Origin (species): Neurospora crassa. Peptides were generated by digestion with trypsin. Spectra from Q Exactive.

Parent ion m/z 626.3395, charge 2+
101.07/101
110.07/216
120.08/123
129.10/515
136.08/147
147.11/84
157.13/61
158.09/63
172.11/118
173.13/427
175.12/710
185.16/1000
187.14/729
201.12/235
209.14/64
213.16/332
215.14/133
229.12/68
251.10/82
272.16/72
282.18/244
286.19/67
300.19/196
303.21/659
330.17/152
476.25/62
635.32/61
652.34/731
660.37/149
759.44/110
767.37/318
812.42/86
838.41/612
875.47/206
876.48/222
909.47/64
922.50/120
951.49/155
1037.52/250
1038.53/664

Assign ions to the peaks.
136.08: Imm-Y
158.09: y1-17
175.12: y1
187.14: a2
215.14: b2
286.19: y2-17
303.21: y2
330.17: b3
660.37: y5
759.44: y6
922.50: y7
1037.52: y8

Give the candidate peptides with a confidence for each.
TIDYVIEDKR
Probability: 90%
Probably mixed in: LVSLADGYEKR [z=2] - b2 213.16, b3 300.19, y5 652.34, y6 767.37, y7 838.41, y8 951.49, y9 1038.53